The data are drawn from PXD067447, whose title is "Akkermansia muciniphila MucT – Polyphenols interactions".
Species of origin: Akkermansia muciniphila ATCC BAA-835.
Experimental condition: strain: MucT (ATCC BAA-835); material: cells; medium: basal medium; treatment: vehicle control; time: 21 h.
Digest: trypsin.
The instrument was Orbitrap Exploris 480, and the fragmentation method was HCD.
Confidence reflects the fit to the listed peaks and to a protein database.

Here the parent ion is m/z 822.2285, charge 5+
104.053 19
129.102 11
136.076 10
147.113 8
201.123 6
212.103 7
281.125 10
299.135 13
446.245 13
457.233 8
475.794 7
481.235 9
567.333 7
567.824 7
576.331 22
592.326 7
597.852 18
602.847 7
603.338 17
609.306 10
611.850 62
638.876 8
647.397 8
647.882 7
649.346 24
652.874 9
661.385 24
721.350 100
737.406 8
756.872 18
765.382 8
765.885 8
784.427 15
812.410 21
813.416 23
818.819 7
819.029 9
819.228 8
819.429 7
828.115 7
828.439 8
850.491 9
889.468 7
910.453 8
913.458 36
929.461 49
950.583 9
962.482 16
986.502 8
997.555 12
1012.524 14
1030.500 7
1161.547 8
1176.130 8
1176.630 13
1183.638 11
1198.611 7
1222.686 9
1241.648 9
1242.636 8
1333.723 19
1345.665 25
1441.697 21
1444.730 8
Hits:
1. LDGKRPVLASNAVGGESALRLMDMLAPGGSMVTYGAMSRK (0.90)
Modifications: none; Formula: C174H296N52O54S4; Share of listed intensity explained: 76%; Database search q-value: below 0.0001; Protein: enoyl-[acyl-carrier-protein] reductase (Amuc_1190, B2URD0); Position in protein: 209-248; Residues whose order the peaks leave open: L1-A9, S10-N11, G15-S17, A18-D23, P27-M31, A36-R39
Marked peaks:
104.053 19 imm M
129.102 11 y1-18
136.076 10 imm Y
147.113 8 y1
201.123 6 a2
212.103 7 int(PGG)
281.125 10 ?
299.135 13 int(PGGS)
446.245 13 ?
457.233 8 y8^2
475.794 7 b9^2
481.235 9 y14^3
567.333 7 b11-18^2
567.824 7 b11-17^2
576.331 22 b11^2
592.326 7 y5
597.852 18 ?
602.847 7 b12-18^2
603.338 17 b12-17^2
609.306 10 ?
611.850 62 b12^2
638.876 8 ?
647.397 8 ?
647.882 7 ?
649.346 24 y6
652.874 9 b13-17^2
661.385 24 b13^2
721.350 100 y14^2
737.406 8 ?
756.872 18 y15^2
765.382 8 ?
765.885 8 ?
784.427 15 b23^3
812.410 21 y7
813.416 23 y16^2
818.819 7 p-17^5
819.029 9 ?
819.228 8 ?
819.429 7 y23^3
828.115 7 b24^3
828.439 8 ?
850.491 9 ?
889.468 7 b26^3
910.453 8 y26^3
913.458 36 y8
929.461 49 y27^3
950.583 9 b9
962.482 16 y28^3
986.502 8 ?
997.555 12 ?
1012.524 14 y9
1030.500 7 ?
1161.547 8 ?
1176.130 8 b23^2
1176.630 13 b23^2 isotope
1183.638 11 ?
1198.611 7 ?
1222.686 9 b12
1241.648 9 b24^2
1242.636 8 ?
1333.723 19 b26^2
1345.665 25 ?
1441.697 21 y14
1444.730 8 ?
Probably mixed in: LSMQWFLKYPCVK [z=2] - y4 446.245, y5 609.306, y6 737.406, y7 850.491, y8 997.555, y9 1183.638